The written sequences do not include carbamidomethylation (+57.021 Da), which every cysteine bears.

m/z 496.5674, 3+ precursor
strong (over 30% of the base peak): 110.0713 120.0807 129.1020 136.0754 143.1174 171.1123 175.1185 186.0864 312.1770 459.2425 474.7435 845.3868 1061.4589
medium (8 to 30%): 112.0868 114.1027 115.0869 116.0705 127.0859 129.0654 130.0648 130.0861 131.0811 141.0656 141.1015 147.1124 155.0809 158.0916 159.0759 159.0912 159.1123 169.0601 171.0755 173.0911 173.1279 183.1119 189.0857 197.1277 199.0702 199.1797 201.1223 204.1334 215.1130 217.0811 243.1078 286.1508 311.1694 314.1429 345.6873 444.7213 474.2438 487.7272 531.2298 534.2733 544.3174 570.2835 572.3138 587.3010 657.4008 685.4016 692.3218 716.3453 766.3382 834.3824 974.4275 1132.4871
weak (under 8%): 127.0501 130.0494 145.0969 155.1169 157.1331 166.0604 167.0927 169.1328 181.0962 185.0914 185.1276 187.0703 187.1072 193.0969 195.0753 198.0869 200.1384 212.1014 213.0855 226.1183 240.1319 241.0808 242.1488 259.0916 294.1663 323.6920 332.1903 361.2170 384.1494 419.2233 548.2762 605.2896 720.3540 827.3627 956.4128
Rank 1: LGANASEEEQFHR
Conf.: high
Not ruled out: none
Modifications: none
Formula: C62H94N20O23
Matched intensity: 39%
Cleavages seen: 11 of 12
Protein: Complex 1 LYR protein domain-containing protein (PHATRDRAFT_bd1704, B7S480)
Position in protein: 108-120
Organism: Phaeodactylum tricornutum
Measured neutral mass: 1486.680 Da
Order not fixed by the main ion series: L1-G2
What each peak is: 175.1185 [y1] | 312.1770 [y2] | 459.2425 [y3] | 587.3010 [y4] | 716.3453 [y5] | 845.3868 [y6] | 974.4275 [y7] | 1061.4589 [y8] | 531.2298 [y8^2+] | 1132.4871 [y9] | 171.1123 [b2] | 242.1488 [b3] | 158.0916 [y1-NH3] | 294.1663 [y2-H2O] | 956.4128 [y7-H2O] | 143.1174 [a2] | 243.1078 [internal-GAN] | 314.1429 [internal-GANA] | 110.0713 [imm H] | 112.0868 [imm R-NH3] | 120.0807 [imm F]

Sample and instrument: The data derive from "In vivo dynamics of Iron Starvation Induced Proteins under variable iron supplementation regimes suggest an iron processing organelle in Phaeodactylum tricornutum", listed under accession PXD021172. The sample analysed here came from Phaeodactylum tricornutum. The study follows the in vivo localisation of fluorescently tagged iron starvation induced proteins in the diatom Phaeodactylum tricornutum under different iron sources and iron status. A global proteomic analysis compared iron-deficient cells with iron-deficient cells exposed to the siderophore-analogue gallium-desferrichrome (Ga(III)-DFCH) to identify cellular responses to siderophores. Sample details: material: cells. The protease here was trypsin. Analysis was carried out on Q Exactive Plus.